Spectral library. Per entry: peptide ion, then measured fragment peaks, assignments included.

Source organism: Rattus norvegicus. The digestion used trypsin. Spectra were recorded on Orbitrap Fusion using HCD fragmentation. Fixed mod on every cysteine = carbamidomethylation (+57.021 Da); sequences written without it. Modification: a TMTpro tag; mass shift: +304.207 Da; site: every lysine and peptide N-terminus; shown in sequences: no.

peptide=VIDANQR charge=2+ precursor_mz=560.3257
158.092 5 y1-NH3
173.498 2
175.119 24 y1
229.118 2 int(ID)
230.170 6
233.180 2
243.109 2 int(NQ)
268.140 4
269.124 4
286.151 8 y2-NH3
303.178 7 y2
305.215 7 intact tag
366.141 4
376.288 9 a1
383.168 4
400.194 8 y3-NH3
404.283 24 b1
417.221 3 y3
437.178 3
471.231 4 y4-NH3
488.258 100 y4
517.367 9 b2
551.320 6 precursor-H2O++
586.258 4 y5-NH3
603.285 5 y5
632.394 34 b3
703.431 8 b4
716.369 8 y6
817.474 6 b5
890.482 5
941.483 5
944.494 3
945.494 5
947.502 9
958.508 20
959.508 33
962.519 27
963.522 30
964.526 40
992.520 2
Reliability: 99%

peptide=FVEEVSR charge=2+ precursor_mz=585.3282
120.081 7 imm. F
158.092 12 y1-NH3
173.502 9
175.119 63 y1
230.170 19
233.180 9
240.134 24
245.125 19 y2-NH3
262.151 8 y2
305.215 16 intact tag
352.198 12
358.161 9 int(VEE)
361.220 31 y3
369.225 30
371.175 12
406.263 8
417.217 15
424.288 7 a1
451.320 25
452.283 19 b1
457.767 8
490.262 28 y4
524.283 8
551.352 18 b2
562.352 10
680.394 25 b3
718.373 7 y6
809.437 35 b4
940.487 8
991.489 11
992.488 13
996.505 8
997.507 10
1008.513 25
1009.512 100
1009.637 8
1012.524 31
1013.527 59
1013.648 7
1014.655 9
Reliability: 99%

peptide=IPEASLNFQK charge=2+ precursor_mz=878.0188
173.500 9
175.119 5
227.103 4 int(PE)
230.170 20
233.180 4
248.194 3
274.187 5
298.140 6 int(PEA)
304.231 8
305.214 51 intact tag
376.252 5
385.172 3 int(PEAS)
388.288 7
390.304 64 a1
418.299 100 b1
451.320 30 y1
489.336 3
532.341 5
562.352 5 y2-NH3
576.367 4
579.379 12 y2
595.272 4
612.299 3 int(PEASLN)
644.394 6 b3
645.426 5
689.452 3
715.430 4 b4
726.447 13 y3
759.367 4
802.463 5 b5
840.490 11 y4
953.574 6 y5
1029.591 4 b7
1033.530 3
1040.607 6 y6
1111.644 4 y7
1182.621 4
1320.714 4 y9-NH3
1337.739 22 y9
1599.916 5
Reliability: 99%